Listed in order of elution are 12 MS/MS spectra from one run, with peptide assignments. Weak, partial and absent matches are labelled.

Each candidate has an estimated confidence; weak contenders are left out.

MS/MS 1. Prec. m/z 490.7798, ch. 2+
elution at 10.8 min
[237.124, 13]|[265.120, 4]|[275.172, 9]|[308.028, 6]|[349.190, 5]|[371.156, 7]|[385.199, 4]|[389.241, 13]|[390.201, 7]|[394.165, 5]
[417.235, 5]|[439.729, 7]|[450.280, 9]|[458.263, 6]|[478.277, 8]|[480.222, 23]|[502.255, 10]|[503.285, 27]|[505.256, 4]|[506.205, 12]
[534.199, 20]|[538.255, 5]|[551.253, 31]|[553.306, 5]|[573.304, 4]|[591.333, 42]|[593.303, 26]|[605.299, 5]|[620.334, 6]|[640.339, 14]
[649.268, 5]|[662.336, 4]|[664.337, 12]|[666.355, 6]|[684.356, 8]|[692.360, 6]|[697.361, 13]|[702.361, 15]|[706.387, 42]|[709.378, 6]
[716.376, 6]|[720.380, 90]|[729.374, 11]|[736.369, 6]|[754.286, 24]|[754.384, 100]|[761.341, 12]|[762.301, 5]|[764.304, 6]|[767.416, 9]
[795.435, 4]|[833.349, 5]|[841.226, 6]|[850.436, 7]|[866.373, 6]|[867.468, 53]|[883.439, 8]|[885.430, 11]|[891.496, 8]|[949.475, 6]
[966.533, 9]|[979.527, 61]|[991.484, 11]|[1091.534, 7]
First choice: unknown

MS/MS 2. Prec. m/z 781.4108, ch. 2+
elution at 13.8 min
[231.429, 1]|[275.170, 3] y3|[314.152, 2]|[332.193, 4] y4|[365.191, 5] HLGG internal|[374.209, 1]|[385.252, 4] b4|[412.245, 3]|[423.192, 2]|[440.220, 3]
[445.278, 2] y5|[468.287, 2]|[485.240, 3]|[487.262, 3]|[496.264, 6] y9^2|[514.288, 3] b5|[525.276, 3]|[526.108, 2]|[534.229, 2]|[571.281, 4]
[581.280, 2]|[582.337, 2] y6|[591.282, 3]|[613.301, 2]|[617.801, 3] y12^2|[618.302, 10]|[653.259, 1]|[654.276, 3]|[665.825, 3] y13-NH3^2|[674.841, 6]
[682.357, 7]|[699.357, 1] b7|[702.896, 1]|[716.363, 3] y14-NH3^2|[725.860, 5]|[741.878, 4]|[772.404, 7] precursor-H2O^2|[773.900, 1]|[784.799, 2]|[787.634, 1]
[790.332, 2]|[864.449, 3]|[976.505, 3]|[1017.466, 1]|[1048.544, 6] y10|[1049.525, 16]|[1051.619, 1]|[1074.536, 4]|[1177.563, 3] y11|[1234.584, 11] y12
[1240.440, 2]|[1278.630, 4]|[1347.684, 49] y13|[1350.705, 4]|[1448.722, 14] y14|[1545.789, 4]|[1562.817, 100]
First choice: LTIGEGQQH(ox)HLGGAK
Match confidence: medium, 70%
Close rivals: nothing close

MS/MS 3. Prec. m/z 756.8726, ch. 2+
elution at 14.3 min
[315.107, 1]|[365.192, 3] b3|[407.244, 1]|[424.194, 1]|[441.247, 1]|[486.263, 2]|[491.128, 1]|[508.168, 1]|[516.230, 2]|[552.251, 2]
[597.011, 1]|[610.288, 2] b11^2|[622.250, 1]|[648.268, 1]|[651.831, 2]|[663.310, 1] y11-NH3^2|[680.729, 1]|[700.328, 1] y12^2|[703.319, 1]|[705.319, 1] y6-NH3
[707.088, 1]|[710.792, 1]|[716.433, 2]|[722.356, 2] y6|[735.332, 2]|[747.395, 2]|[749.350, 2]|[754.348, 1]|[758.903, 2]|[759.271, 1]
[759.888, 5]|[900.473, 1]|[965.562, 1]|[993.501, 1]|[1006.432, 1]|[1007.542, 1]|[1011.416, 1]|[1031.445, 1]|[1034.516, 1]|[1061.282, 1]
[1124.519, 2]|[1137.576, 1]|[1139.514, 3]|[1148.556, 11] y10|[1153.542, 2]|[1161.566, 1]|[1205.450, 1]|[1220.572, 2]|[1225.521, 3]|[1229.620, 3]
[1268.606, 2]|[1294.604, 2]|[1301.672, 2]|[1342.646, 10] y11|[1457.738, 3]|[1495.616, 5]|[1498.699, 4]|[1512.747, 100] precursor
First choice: LGH(cam)PDTLNQGEFK
Match confidence: very low, 35%
Close rivals: nothing close

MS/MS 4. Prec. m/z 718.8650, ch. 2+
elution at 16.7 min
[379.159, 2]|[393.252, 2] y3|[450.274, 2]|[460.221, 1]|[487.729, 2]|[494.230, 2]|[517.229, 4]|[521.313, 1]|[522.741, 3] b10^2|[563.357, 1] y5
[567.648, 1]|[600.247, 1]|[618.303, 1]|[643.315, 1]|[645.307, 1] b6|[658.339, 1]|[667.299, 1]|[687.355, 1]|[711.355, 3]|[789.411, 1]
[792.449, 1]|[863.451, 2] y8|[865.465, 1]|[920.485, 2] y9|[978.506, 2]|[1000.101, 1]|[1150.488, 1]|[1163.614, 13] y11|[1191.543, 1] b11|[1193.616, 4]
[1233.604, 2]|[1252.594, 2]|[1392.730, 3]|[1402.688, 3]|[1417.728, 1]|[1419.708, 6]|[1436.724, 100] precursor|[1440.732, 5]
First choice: C(cam)LKDGAGD(cam)VAFVK
Match confidence: very low, 35%
Close rivals: nothing close

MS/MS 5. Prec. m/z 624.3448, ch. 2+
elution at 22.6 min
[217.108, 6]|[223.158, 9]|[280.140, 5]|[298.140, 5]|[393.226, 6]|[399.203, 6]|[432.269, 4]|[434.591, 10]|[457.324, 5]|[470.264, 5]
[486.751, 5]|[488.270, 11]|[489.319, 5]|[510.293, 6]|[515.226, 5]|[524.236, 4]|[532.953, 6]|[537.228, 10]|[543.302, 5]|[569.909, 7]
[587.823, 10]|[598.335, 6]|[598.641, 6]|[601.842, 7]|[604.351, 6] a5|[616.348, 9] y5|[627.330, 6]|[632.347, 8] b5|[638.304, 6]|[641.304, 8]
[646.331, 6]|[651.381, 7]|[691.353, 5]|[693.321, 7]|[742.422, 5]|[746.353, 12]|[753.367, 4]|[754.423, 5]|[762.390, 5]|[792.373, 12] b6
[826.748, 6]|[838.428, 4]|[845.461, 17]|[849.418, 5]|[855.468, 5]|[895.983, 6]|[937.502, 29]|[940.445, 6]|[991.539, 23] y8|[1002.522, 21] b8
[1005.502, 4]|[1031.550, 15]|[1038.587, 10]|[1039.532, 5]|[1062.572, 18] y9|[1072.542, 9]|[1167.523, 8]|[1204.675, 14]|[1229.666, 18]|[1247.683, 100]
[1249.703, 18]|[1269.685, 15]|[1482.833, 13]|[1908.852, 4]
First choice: K(cam)AFDIC(cam)PLVK
Match confidence: very low, 35%
Close rivals: (cam)-KAFDIC(cam)PLVK (very low, 5%)
The peaks do not settle the modification site.

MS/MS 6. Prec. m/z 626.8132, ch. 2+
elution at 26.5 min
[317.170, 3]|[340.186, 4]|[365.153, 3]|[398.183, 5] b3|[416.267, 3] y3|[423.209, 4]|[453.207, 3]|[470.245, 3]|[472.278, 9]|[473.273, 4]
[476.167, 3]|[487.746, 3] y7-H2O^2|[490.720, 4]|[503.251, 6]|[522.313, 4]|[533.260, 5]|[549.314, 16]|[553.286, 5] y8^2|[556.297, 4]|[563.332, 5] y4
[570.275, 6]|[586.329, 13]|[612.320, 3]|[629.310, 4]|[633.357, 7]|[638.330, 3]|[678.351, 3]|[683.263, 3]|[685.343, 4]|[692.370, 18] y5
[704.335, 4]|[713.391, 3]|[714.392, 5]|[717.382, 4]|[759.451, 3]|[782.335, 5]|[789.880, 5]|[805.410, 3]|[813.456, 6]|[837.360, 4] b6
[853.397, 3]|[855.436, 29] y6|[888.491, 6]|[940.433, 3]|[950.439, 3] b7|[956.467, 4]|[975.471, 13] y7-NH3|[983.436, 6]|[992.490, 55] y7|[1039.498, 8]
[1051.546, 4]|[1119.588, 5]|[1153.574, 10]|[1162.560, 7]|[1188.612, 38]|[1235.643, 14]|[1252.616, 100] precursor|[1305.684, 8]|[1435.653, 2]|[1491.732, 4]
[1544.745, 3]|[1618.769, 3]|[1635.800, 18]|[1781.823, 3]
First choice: M(ox)LHYEFLQR
Match confidence: high, 99%
Close rivals: nothing close
Bonds covered: 7 of 8; Species: Homo sapiens

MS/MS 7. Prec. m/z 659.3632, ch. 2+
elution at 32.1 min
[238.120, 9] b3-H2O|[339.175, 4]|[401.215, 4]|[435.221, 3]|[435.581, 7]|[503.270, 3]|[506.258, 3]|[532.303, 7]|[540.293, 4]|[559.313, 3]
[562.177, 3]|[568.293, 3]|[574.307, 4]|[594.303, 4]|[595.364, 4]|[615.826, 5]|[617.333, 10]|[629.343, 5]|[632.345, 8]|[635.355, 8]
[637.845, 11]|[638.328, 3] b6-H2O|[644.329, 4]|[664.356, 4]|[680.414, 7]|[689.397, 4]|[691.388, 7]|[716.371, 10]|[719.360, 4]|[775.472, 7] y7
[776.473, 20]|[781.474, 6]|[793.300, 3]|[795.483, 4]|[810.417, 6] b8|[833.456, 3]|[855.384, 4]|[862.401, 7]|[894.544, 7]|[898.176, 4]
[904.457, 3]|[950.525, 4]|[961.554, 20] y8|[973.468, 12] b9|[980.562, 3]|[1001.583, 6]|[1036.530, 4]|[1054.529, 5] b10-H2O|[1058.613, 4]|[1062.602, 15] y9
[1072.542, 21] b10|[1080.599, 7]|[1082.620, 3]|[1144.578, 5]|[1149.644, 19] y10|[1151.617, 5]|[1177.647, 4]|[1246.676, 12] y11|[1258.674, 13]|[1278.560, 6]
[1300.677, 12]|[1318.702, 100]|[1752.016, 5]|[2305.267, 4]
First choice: APSTWLT(-h2o)AYVVK
Match confidence: medium, 80%
Close rivals: nothing close

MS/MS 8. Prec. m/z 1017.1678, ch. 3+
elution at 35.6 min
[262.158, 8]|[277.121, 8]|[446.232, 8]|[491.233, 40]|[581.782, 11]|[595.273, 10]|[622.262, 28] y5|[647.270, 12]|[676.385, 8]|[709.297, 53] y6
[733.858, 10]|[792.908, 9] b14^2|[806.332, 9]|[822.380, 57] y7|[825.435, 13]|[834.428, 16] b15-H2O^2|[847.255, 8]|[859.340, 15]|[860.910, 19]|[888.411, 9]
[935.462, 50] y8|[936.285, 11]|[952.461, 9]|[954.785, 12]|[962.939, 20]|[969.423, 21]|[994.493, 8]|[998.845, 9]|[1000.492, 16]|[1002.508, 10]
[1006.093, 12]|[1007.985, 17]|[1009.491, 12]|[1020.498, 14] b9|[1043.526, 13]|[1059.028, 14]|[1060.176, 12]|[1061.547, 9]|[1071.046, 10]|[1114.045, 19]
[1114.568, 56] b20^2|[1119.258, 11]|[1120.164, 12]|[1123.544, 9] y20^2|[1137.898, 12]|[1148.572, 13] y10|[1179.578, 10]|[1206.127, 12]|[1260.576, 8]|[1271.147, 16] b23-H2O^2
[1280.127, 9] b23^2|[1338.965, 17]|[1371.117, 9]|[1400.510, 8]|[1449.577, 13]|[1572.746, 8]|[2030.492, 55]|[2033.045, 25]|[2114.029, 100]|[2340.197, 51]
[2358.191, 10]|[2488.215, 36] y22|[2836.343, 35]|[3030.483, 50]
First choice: VLYDAEISQ(deam)IHQSVTDTNVILSMDNSR
Match confidence: low, 60%
Close rivals: VLYDAEISQIHQ(deam)SVTDTNVILSMDNSR (very low, 20%)
The peaks do not settle the modification site.
Species: Homo sapiens

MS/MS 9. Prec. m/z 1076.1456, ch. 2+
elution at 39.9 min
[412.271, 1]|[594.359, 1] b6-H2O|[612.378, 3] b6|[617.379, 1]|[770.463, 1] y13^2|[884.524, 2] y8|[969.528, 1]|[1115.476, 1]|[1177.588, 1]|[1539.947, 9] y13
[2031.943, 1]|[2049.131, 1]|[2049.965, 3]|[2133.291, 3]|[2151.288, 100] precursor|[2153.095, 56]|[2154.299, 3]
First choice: LNLVATPLFLK(cam)PGIPYPIK
Match confidence: very low, 35%
Close rivals: nothing close

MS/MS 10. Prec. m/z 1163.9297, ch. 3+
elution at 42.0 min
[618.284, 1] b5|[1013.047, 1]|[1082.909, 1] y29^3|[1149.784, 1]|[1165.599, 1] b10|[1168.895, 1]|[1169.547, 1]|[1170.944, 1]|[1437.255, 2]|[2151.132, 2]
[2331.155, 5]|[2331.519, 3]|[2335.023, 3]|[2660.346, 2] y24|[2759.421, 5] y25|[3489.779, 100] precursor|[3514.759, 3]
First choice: DQFNLIVFSTEATQWRPSLVPASAENVN(deam)KAR
Match confidence: very low, 20%
Close rivals: DQFNLIVFSTEATQWRPSLVPASAEN(deam)VNKAR (very low, 20%); DQFNLIVFSTEATQ(deam)WRPSLVPASAENVNKAR (very low, 5%)
The peaks do not settle the modification site.

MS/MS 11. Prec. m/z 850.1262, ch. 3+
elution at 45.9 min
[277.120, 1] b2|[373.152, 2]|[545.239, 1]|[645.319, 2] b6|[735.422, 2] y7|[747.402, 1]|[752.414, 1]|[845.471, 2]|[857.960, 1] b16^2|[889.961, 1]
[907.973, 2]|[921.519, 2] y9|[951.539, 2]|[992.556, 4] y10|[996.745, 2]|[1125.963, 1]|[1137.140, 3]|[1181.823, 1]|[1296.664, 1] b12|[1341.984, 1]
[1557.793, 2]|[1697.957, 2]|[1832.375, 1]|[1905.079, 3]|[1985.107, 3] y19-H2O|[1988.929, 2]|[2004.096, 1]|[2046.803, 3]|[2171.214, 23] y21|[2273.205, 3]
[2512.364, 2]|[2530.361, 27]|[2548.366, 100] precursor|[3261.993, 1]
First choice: EFTPAVHASLDKFLASVSTVLTSK
Match confidence: fairly high, 90%
Close rivals: nothing close
Bonds covered: 8 of 23; Species: Homo sapiens

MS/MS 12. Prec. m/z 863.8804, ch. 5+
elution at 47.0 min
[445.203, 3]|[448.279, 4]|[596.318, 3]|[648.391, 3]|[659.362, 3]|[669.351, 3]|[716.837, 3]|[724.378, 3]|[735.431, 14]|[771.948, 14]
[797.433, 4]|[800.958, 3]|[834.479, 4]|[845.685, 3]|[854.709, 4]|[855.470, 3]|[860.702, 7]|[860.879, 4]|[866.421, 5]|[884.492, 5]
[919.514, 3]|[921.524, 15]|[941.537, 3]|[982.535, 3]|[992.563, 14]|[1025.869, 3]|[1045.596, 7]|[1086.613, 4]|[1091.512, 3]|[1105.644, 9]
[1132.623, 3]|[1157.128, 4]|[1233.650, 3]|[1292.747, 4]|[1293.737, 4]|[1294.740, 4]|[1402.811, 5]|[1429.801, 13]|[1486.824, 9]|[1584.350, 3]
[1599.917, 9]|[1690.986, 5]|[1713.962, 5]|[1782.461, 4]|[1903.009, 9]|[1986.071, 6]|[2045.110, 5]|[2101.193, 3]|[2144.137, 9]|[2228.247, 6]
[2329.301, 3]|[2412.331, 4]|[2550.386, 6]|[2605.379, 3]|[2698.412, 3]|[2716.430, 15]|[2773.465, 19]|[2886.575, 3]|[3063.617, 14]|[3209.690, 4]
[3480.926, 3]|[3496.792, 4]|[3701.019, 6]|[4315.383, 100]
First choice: none found

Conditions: This sample is of Homo sapiens origin. The enzyme used for digestion was trypsin. The peptides were measured on maXis.